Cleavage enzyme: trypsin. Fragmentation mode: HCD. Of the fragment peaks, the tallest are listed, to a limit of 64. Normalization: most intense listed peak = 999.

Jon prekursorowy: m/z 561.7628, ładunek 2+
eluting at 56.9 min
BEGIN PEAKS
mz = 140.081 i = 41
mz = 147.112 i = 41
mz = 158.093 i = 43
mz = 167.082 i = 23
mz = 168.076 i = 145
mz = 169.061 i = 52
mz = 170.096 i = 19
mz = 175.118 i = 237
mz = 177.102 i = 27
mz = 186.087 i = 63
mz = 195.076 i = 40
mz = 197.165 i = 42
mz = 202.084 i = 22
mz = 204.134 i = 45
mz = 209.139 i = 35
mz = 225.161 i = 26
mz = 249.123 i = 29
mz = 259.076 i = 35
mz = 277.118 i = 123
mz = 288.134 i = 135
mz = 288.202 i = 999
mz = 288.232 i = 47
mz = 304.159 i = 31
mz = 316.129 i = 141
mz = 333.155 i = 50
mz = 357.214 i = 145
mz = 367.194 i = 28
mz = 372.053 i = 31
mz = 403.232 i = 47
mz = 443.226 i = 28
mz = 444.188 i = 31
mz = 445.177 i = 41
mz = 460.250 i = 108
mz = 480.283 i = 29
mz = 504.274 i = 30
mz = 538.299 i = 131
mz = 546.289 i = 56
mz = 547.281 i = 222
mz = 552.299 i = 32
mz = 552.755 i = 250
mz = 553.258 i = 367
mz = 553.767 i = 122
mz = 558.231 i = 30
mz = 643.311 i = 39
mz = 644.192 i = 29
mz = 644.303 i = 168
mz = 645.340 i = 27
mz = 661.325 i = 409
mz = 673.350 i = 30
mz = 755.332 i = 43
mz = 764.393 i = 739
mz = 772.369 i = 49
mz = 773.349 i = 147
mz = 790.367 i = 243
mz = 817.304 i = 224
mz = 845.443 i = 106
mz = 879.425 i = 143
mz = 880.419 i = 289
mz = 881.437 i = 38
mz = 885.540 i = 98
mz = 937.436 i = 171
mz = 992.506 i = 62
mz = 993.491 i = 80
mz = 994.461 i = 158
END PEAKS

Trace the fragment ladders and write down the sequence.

Precursor at m/z 561.7628 and 2+, hence neutral mass 1121.511 Da.

Here is the y series, read from the C-terminus and starting from water plus a proton (19.018):
y1 175.118: +156.100 = R
y2 288.202: +113.084 = L/I
y3 403.232: +115.030 = D
y4 460.250: +57.018 = G
y5 547.281: +87.031 = S
y6 661.325: +114.044 = N
y7 790.367: +129.042 = E
y8 937.436: +147.069 = F
y9 994.461: +57.025 = G
Interval from the last y ion to the full peptide (MH+): 128.06 = Q

b series read N-terminus first; origin at a proton (1.007):
b2 186.087: +185.080 = possibly A + N, or G + Q
b3 333.155: +147.068 = F

We match the spectrum to QGFENSGDLR, calculated mass 1121.510 Da. Note that the steps do not separate L from I.

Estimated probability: 99%
Fragment matches: a2 at 158.09 | b2-18 at 168.08 | b2-17 at 169.06 | y1 at 175.12 | b2 at 186.09 | NS internal at 202.08 | FE-28 internal at 249.12 | FE internal at 277.12 | y2 at 288.20 | b3-17 at 316.13 | b3 at 333.16 | y3 at 403.23 | y4-17 at 443.23 | b4-18 at 444.19 | y4 at 460.25 | y5 at 547.28 | p-18^2 at 552.76 | b5-18 at 558.23 | y6-18 at 643.31 | y6-17 at 644.30 | y6 at 661.33 | y7 at 790.37 | b8-18 at 817.30 | y8 at 937.44 | y9 at 994.46
Another precursor seems to contribute: KIDPEYLSR (2+, m/z 560.80): b3 at 357.21 | y4 at 538.30 | y6 at 764.39 | y7 at 879.43 | y8 at 992.51